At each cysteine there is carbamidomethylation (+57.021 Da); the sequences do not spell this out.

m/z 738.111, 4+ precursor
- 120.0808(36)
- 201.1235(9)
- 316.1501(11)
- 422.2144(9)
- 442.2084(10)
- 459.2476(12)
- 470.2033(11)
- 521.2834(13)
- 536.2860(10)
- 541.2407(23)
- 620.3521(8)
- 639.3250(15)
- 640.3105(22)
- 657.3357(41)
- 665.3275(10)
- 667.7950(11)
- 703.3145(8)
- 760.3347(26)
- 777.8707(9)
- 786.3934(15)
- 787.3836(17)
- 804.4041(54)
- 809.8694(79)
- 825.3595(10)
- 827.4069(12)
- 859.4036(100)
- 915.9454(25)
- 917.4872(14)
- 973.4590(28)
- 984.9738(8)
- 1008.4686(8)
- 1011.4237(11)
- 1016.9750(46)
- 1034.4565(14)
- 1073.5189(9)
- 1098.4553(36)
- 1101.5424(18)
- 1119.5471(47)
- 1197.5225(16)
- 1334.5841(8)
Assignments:
120.0808  immonium F
201.1235  internal LS
316.1501  internal LSD
422.2144  internal VNAH
470.2033  b4-17
536.2860  y4
541.2407  b5-17
639.3250  b6-18
640.3105  b6-17
657.3357  b6
665.3275  y5
667.7950  y11^2
703.3145  y12^2
760.3347  y13^2
777.8707  y14-64^2
786.3934  b7-18
787.3836  b7-17
804.4041  b7
809.8694  y14^2
825.3595  y6
827.4069  y15-64^2
859.4036  y15^2
915.9454  y16^2
917.4872  b8
973.4590  y17^2
984.9738  y18-64^2
1008.4686  y18-17^2
1011.4237  y8
1016.9750  y18^2
1034.4565  y9-64
1073.5189  y19^2
1098.4553  y9
1101.5424  b10-18
1119.5471  b10
1197.5225  y10
1334.5841  y11
Plausible peptides:
* QPNFAVFLSDIVVNAHVSGECETM(ox)LR, 99%
Elemental formula: C128H201N35O41S2 | Monoisotopic mass: 2948.4161 Da | Intensity explained: 95% | Bonds covered: 16 of 25 | From protein: Condensin complex subunit capg-1 (capg-1, G5EFJ4) | Location: 799-824 | Measured neutral mass: 2948.415 Da

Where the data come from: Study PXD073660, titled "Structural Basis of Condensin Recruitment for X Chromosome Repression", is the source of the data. Sample organism: Caenorhabditis elegans. Recorded for this sample: treatment: BS3 cross-linking; dose: 0.5 mM BS3; extract: in-gel trypsin digest of cross-linked bands. Digestion: trypsin. Measurements were performed with Orbitrap Ascend as the instrument.